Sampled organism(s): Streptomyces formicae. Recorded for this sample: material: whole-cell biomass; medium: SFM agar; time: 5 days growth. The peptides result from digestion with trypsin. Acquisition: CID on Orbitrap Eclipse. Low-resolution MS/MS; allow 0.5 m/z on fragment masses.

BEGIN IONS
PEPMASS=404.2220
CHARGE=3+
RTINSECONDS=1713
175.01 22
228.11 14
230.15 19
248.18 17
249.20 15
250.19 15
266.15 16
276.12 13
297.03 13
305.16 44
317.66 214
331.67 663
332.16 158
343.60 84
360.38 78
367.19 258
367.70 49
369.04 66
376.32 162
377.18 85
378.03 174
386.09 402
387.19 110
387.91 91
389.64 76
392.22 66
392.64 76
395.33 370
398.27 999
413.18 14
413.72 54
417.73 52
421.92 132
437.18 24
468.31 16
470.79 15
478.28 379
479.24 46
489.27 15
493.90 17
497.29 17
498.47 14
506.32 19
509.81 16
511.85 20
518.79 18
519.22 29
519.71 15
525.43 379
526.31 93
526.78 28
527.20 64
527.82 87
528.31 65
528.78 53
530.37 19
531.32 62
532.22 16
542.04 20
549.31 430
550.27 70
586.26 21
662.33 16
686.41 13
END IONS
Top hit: (+304.21)-GYHATTTR, 99%
Molecular formula: C46[13C]7H84N14[15N]2O16 | Monoisotopic mass: 1209.6427 Da | Observed mass: 1209.644 Da
Annotated peaks:
y1	175.01
y4	478.28
y5	549.31
y6^2+	343.60
b2	525.43
b3^2+	331.67
b4^2+	367.19
b5^2+	417.73
y5-H2O	531.32
precursor-H2O^3+	398.27
y4 iso1	479.24
b2 iso1	526.31
y5-H2O iso1	532.22
y5 iso1	550.27